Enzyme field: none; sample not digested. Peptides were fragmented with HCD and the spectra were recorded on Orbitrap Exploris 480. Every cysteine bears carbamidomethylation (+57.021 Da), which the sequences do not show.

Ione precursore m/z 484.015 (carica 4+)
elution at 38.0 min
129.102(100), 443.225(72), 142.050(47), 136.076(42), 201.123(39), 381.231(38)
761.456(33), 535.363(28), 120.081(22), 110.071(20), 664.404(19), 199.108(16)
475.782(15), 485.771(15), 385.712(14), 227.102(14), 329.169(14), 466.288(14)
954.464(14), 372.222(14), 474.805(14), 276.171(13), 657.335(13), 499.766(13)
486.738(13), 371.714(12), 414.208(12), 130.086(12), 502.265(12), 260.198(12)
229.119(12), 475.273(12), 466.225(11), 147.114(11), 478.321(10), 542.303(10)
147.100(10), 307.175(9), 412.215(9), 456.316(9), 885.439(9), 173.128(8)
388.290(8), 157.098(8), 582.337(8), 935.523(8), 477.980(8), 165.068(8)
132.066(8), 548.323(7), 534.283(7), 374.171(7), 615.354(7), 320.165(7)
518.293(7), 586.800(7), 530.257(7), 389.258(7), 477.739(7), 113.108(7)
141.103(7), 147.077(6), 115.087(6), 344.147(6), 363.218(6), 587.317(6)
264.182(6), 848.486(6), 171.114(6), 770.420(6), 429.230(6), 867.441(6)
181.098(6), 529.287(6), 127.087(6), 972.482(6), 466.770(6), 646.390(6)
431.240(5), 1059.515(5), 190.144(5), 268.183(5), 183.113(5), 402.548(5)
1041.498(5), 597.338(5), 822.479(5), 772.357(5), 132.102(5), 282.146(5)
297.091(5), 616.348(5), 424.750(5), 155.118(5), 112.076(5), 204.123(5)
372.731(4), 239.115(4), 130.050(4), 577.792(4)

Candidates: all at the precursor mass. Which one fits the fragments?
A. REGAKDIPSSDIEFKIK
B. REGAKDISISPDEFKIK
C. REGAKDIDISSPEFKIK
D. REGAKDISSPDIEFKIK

Result: C, REGAKDIDISSPEFKIK. Matching b and y ions: 12 for A, 15 for B, 21 for C and 13 for D.

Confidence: very high
What each peak is: imm F 120.081 | y1-H2O 129.102 | y1-NH3 130.086 | y1 147.114 | y2 260.198 | y4²⁺ 268.183 | b6-H2O²⁺ 320.165 | b6²⁺ 329.169 | internal DID 344.147 | y6-H2O²⁺ 372.222 | internal PEF 374.171 | y6²⁺ 381.231 | b7²⁺ 385.712 | y3 388.290 | internal FKI 389.258 | b4 414.208 | y7²⁺ 424.750 | b8²⁺ 443.225 | b9²⁺ 499.766 | internal PEFK 502.265 | b10-H2O²⁺ 534.283 | y4 535.363 | b5 542.303 | b11-H2O²⁺ 577.792 | b11²⁺ 586.800 | internal PEFKI 615.354 | y5-H2O 646.390 | b6 657.335 | y5 664.404 | y6 761.456 | b7 770.420 | y7 848.486 | b8-H2O 867.441 | b8 885.439 | y8 935.523